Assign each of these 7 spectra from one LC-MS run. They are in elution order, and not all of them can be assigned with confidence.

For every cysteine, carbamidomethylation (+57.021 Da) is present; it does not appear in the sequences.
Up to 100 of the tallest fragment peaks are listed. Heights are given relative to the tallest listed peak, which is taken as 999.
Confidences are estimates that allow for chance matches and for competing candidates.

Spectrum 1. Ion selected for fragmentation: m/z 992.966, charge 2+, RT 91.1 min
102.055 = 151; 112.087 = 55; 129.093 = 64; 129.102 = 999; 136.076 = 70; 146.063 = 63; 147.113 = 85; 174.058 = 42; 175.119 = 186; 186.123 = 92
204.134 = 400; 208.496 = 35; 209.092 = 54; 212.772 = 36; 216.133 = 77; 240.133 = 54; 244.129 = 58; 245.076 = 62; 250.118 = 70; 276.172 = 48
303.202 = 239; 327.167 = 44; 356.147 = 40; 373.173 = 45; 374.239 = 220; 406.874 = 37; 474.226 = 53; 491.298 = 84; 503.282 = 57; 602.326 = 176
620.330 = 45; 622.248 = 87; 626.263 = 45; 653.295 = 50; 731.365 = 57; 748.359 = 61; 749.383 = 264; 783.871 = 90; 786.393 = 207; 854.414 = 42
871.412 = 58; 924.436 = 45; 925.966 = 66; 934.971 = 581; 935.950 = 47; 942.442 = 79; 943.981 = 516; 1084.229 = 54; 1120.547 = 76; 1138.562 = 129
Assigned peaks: {"immonium E": 102.055, "y1-H2O": 129.102, "y1": 147.113, "y2-H2O": 186.123, "y2": 204.134, "internal-SK": 216.133, "b2": 276.172, "y3": 303.202, "internal-EEP": 356.147, "y4": 374.239, "b4": 491.298, "y5": 503.282, "b5-H2O": 602.326, "b6-H2O": 731.365, "b6": 749.383, "y8": 786.393, "precursor-H3PO4 2+": 943.981, "y12-H3PO4": 1138.562}
Ranked matches:
1) KFSKEEPVSS[Phospho]GPEEAVGK, tentative, 60%
2) KFSKEEPVS[Phospho]SGPEEAVGK, doubtful, 35%
The site of the modification is ambiguous.
Precursor neutral mass: 1983.917 Da

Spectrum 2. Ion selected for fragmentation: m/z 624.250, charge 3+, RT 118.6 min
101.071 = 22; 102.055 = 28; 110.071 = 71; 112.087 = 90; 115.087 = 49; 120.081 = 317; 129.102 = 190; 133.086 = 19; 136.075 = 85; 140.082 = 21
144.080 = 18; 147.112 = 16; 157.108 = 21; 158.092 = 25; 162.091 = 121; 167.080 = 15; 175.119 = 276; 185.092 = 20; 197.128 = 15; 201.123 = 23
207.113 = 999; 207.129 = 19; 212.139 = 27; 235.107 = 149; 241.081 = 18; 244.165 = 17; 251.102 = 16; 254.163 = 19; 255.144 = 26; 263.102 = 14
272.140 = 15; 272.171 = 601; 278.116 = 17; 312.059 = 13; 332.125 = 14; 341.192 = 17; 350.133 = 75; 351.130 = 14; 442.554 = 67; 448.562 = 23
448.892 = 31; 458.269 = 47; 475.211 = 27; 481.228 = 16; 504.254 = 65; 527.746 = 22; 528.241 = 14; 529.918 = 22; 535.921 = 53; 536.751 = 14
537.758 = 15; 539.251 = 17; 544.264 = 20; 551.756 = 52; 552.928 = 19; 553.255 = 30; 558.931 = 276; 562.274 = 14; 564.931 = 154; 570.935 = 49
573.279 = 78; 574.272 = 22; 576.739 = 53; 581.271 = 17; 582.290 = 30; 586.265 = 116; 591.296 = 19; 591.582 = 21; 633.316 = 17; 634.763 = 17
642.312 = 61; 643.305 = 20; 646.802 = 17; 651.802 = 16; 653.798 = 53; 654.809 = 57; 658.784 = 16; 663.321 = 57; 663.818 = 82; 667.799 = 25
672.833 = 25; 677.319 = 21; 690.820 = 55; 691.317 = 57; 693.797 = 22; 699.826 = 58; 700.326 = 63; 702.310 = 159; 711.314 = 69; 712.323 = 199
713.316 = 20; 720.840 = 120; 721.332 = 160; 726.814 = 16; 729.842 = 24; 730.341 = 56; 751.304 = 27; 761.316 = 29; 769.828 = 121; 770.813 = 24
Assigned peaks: {"immonium R-NH3": 112.087, "immonium F": 120.081, "immonium Y": 136.075, "y1-H2O": 157.108, "y1-NH3": 158.092, "y1": 175.119, "a2": 207.113, "b2": 235.107, "y2-H2O": 254.163, "y2-NH3": 255.144, "internal-FD": 263.102, "y2": 272.171, "b3-H2O": 332.125, "y3-H3PO4": 341.192, "b3": 350.133, "y4-H3PO4": 504.254, "b8 2+": 551.756, "b9-H3PO4 2+": 586.265, "precursor-H3PO4 3+": 591.582, "b10-H3PO4 2+": 667.799, "b11-H3PO4 2+": 751.304, "y11-H3PO4 2+": 769.828}
Ranked matches:
1) SFDYNYRRS[Phospho]YS[Phospho]PR, fairly confident, 95%
PTMs: phosphorylation on S9 and phosphorylation on S11
Precursor neutral mass: 1869.728 Da

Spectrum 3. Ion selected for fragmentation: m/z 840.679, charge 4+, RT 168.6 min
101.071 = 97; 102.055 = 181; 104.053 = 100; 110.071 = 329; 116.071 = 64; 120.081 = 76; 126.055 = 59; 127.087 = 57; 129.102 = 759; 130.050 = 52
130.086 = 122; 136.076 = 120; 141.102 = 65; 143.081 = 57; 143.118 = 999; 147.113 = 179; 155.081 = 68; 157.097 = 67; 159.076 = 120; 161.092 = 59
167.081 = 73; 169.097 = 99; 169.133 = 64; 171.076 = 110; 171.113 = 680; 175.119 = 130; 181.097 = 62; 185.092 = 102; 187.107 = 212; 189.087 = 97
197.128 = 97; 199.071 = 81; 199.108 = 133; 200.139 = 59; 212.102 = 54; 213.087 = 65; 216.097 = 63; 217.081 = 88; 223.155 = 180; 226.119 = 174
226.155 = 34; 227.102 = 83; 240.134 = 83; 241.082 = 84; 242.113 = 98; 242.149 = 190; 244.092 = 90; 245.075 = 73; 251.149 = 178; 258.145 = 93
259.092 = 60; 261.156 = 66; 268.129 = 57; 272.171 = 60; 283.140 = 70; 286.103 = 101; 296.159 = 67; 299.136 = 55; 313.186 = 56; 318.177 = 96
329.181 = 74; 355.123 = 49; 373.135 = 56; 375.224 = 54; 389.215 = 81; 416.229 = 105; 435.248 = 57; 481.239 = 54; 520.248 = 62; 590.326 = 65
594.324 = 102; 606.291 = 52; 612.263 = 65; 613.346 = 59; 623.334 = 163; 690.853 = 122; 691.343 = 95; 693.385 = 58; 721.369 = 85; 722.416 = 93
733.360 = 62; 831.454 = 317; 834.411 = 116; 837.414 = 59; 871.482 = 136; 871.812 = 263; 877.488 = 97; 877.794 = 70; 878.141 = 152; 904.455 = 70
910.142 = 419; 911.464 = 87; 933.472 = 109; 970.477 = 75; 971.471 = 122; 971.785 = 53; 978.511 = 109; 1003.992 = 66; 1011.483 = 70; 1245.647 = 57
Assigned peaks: {"immonium M": 104.053, "y1-H2O": 129.102, "y1-NH3": 130.086, "a2": 143.118, "y1": 147.113, "b2": 171.113, "b3": 242.149, "y2": 261.156, "internal-PPT": 296.159, "internal-PSK": 313.186, "y3": 318.177, "b4": 329.181, "y4": 389.215, "internal-PPTAN": 481.239, "y5": 520.248, "internal-PPTANI": 594.324, "y13 2+": 623.334, "y8": 733.360, "y9": 834.411, "y26 3+": 877.794, "y27 3+": 910.142, "y10": 933.472, "y20 2+": 1003.992, "y13": 1245.647}
Ranked matches:
1) GIASTSDPPTANIKPT[Phospho]PVVSTPSKVTAAAMAGNK, doubtful, 30%
2) GIASTSDPPTANIKPTPVVST[Phospho]PSKVTAAAMAGNK, doubtful, 25%
3) GIASTSDPPTANIKPTPVVS[Phospho]TPSKVTAAAMAGNK, doubtful, 20%
4) GIASTS[Phospho]DPPTANIKPTPVVSTPSKVTAAAMAGNK, doubtful, 10%
The site of the modification is ambiguous.
Precursor neutral mass: 3358.687 Da

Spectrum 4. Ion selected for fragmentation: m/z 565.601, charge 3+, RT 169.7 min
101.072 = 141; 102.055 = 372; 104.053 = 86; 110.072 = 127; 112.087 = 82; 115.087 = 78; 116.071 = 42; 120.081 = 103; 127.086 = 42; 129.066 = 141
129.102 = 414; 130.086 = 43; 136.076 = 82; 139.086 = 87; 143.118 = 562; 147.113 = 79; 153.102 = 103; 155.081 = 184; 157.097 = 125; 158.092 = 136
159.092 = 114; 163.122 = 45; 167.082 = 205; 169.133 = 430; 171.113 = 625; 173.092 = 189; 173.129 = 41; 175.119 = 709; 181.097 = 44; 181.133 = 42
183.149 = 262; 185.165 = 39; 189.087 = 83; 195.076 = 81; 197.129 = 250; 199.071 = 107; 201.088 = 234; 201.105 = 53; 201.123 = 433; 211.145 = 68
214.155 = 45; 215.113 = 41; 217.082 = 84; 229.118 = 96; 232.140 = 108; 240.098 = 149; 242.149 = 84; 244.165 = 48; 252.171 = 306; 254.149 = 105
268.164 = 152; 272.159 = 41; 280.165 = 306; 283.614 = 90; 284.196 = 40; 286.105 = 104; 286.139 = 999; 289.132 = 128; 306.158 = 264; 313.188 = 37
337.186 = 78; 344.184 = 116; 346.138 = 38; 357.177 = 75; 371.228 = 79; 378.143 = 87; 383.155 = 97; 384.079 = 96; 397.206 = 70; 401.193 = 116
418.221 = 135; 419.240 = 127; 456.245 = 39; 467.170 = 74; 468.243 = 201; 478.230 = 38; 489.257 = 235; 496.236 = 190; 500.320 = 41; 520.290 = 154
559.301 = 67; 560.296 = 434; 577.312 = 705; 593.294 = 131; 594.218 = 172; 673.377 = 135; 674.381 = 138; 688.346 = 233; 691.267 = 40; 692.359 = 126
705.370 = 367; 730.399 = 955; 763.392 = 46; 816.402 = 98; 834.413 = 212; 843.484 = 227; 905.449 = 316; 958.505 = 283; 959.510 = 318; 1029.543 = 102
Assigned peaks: {"immonium Q": 101.072, "immonium E": 102.055, "immonium M": 104.053, "immonium R-NH3": 112.087, "y1-NH3": 158.092, "y1": 175.119, "a2": 189.087, "b2-H2O": 199.071, "b2": 217.082, "internal-GTL-H2O": 254.149, "internal-PVA": 268.164, "internal-GTL": 272.159, "b3-H3PO4": 286.105, "y2-NH3": 289.132, "y2": 306.158, "y6-H2O 2+": 344.184, "internal-S[Phospho]PI": 378.143, "b4-H3PO4": 383.155, "b3": 384.079, "internal-PVAE": 397.206, "y3": 419.240, "b5-H3PO4": 496.236, "y4": 520.290, "y5-H2O": 559.301, "y5": 577.312, "b6-H3PO4": 593.294, "b5": 594.218, "y6-NH3": 688.346, "b6": 691.267, "b7-H3PO4": 692.359, "y6": 705.370, "b8-H3PO4": 763.392, "y7-H2O": 816.402, "y7": 834.413, "y8": 905.449}
Ranked matches:
1) SES[Phospho]PIPVAEQGTLMR, fairly confident, 90%
2) S[Phospho]ESPIPVAEQGTLMR, doubtful, 5%
The site of the modification is ambiguous.
PTMs: phosphorylation on S3
Precursor neutral mass: 1693.781 Da

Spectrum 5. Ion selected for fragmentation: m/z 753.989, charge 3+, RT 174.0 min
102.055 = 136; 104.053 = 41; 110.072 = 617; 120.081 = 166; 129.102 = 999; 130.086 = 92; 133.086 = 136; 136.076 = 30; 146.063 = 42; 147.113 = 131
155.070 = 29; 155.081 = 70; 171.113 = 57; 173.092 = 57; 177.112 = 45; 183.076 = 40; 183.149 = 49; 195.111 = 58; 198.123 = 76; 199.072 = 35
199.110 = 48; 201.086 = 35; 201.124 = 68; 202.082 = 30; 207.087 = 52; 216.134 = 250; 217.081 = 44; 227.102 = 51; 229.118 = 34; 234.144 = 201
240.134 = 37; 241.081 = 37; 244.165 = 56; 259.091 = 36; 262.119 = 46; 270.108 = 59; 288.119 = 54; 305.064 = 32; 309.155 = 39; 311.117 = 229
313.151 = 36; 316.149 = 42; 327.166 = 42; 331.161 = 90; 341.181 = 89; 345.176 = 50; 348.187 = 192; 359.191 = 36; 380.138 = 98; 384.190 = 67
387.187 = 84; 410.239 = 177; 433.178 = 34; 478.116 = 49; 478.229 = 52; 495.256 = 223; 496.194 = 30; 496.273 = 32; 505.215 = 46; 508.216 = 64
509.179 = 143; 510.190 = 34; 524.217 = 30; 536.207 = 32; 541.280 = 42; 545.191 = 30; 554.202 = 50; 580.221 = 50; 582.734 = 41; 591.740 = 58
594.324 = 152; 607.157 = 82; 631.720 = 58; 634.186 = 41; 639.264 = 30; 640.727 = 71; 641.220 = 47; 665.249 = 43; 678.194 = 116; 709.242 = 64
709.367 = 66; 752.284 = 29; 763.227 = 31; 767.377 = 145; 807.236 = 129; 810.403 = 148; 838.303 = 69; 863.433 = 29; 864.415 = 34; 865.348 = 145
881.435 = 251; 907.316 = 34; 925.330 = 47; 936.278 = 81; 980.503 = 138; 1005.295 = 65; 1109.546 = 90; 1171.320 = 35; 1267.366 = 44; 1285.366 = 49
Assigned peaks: {"immonium E": 102.055, "immonium M": 104.053, "immonium H": 110.072, "immonium F": 120.081, "y1-H2O": 129.102, "y1-NH3": 130.086, "a1": 146.063, "y1": 147.113, "internal-AT-H2O": 155.081, "internal-VA": 171.113, "internal-AT": 173.092, "internal-EA-H2O": 183.076, "internal-ES-H2O": 199.072, "internal-EA": 201.086, "internal-EV-CO": 201.124, "internal-NS": 202.082, "y2-H2O": 216.134, "internal-ES": 217.081, "internal-EV": 229.118, "y2": 234.144, "internal-EE-H2O": 241.081, "internal-EE": 259.091, "internal-FN": 262.119, "internal-ATD-H2O": 270.108, "internal-ATD": 288.119, "internal-HS[Phospho]": 305.064, "b2": 311.117, "internal-TDV": 316.149, "internal-ESK-H2O": 327.166, "y3-NH3": 331.161, "internal-ESK": 345.176, "y3": 348.187, "b3-H3PO4": 380.138, "internal-VATD": 387.187, "b3": 478.116, "y4-NH3": 478.229, "y4": 495.256, "b4-H3PO4": 509.179, "b5-H3PO4": 580.221, "b10-H3PO4 2+": 591.740, "y5": 594.324, "b4": 607.157, "b10-H2O 2+": 631.720, "b10 2+": 640.727, "b5": 678.194, "b6": 807.236, "y7": 810.403, "b7-H3PO4": 838.303, "y8-NH3": 864.415, "y8": 881.435, "b8-H3PO4": 925.330, "b7": 936.278, "y9": 980.503, "b8-H2O": 1005.295, "y10": 1109.546}
Ranked matches:
1) [Acetyl]-MHS[Phospho]EAEESKEVATDVFNSK, confident, 99%
PTMs: acetylation on the N-terminus and phosphorylation on S3
Precursor neutral mass: 2258.945 Da

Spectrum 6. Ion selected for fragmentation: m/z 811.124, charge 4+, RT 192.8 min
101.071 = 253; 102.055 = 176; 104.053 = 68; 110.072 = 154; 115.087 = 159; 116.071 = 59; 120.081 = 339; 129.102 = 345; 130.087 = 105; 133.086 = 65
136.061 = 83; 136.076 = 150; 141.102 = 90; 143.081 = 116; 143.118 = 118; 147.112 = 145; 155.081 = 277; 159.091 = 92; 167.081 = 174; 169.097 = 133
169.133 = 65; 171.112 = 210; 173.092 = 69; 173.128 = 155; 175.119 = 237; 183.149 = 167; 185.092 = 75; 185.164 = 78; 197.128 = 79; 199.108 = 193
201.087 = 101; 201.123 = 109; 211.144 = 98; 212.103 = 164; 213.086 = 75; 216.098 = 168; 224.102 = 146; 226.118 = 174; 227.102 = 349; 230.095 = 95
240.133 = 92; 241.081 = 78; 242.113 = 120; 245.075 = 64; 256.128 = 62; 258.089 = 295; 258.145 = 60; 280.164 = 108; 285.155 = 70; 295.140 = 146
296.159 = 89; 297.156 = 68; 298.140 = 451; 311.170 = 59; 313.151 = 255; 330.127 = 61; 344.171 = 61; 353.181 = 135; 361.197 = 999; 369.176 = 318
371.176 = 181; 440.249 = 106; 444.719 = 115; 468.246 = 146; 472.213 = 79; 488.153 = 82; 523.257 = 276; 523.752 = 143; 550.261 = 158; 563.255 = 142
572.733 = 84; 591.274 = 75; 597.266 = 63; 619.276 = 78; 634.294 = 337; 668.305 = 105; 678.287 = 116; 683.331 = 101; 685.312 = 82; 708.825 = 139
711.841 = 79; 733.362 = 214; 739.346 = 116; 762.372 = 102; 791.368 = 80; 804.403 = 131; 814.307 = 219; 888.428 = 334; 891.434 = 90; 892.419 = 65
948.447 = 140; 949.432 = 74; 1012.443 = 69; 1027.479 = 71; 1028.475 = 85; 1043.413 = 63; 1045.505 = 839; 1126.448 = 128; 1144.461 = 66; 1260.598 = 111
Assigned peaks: {"immonium Q": 101.071, "immonium E": 102.055, "immonium W": 159.091, "a2": 171.112, "y1": 175.119, "b2": 199.108, "internal-GSA": 216.098, "internal-PGS-H2O": 224.102, "internal-AVS-H2O": 240.133, "internal-PGS": 242.113, "internal-AVS": 258.145, "internal-PNT-H2O": 295.140, "internal-PEA": 298.140, "internal-PNT": 313.151, "y2-NH3": 344.171, "y2": 361.197, "internal-PEAA": 369.176, "internal-PCL": 371.176, "internal-PEAAV": 468.246, "y10 2+": 523.257, "b6-H3PO4": 550.261, "y4": 563.255, "internal-PCLPE": 597.266, "y5": 634.294, "internal-PCLPEA": 668.305, "y6": 733.362, "y7": 804.403, "b8-H2O": 814.307, "y8": 891.434, "y9": 948.447, "y10-NH3": 1028.475, "b10": 1043.413, "y10": 1045.505, "b11-H2O": 1126.448, "b11": 1144.461, "y12": 1260.598}
Ranked matches:
1) TPQPGS[Phospho]PSPNTPCLPEAAVSQPGSAVASDWR, leaning, 65%
2) TPQPGSPS[Phospho]PNTPCLPEAAVSQPGSAVASDWR, doubtful, 20%
The site of the modification is ambiguous.
Precursor neutral mass: 3240.467 Da

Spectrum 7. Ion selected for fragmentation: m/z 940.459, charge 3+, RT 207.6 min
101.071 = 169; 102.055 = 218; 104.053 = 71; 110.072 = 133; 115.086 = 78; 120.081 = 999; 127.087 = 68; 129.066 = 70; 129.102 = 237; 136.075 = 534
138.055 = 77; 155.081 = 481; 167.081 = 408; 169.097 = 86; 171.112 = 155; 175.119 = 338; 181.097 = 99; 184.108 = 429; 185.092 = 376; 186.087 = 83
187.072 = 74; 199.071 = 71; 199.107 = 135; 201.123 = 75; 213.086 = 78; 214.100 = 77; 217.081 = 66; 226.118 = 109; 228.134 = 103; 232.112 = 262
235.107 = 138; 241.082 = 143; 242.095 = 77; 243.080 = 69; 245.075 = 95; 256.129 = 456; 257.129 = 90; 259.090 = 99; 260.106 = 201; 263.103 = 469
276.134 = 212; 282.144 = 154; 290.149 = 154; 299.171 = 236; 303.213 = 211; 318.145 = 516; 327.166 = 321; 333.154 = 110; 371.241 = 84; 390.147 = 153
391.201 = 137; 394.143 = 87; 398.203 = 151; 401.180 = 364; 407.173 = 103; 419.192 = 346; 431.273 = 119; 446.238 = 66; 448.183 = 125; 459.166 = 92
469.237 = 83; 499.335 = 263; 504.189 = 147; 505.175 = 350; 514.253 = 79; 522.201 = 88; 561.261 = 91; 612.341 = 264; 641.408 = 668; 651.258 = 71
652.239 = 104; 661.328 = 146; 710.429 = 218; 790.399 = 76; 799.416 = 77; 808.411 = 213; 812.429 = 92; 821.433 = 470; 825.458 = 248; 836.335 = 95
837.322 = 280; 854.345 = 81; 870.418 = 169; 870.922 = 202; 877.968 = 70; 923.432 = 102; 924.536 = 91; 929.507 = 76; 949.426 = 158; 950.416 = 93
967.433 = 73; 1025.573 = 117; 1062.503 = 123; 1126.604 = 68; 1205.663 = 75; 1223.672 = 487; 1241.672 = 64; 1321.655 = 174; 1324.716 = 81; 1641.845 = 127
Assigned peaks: {"a1": 101.071, "immonium M": 104.053, "immonium F": 120.081, "internal-PG-CO": 127.087, "immonium Y": 136.075, "internal-PG": 155.081, "internal-GL": 171.112, "y1": 175.119, "internal-TP-H2O": 181.097, "internal-QG": 186.087, "internal-TP": 199.107, "internal-TV": 201.123, "a2": 232.112, "internal-FD-CO": 235.107, "b2-H2O": 242.095, "b2-NH3": 243.080, "b2": 260.106, "internal-FD": 263.103, "internal-FQ": 276.134, "internal-QGL": 299.171, "y2": 303.213, "internal-PGY": 318.145, "internal-FQG": 333.154, "b3-NH3": 390.147, "internal-MFD": 394.143, "b3": 407.173, "internal-PGYT": 419.192, "y3": 431.273, "internal-FQGL": 446.238, "internal-DFQG": 448.183, "b4-H2O": 504.189, "b4-NH3": 505.175, "internal-PTTVD": 514.253, "b4": 522.201, "y11-H3PO4 2+": 612.341, "y5": 641.408, "b5-H2O": 651.258, "b5-NH3": 652.239, "y11 2+": 661.328, "y6-H3PO4": 710.429, "y6-H2O": 790.399, "y6": 808.411, "y15-H3PO4 2+": 821.433, "y7-H3PO4": 825.458, "b7-H2O": 836.335, "b7-NH3": 837.322, "b7": 854.345, "y15 2+": 870.418, "y15 2+ 13C": 870.922, "y16-H3PO4 2+": 877.968, "y7": 923.432, "b8-H2O": 949.426, "b8-NH3": 950.416, "b8": 967.433, "y9-H3PO4": 1025.573, "b9-H2O": 1062.503, "y11-H3PO4": 1223.672, "y11": 1321.655, "y12-H3PO4": 1324.716, "y15-H3PO4": 1641.845}
Ranked matches:
1) QMFDFQGLIPGYTPTTVDS[Phospho]PLQKR, confident, 99%
PTMs: phosphorylation on S19
Precursor neutral mass: 2818.355 Da

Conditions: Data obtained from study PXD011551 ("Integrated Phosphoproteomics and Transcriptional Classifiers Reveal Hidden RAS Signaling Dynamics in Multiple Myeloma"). The sample was obtained from Homo sapiens. Experimental condition: health: multiple myeloma; strain: AMO-1; extract: phosphopeptide enrichment (Fe3+-IMAC). The enzyme used for digestion was trypsin. Instrument: Q Exactive Plus; fragmentation: HCD.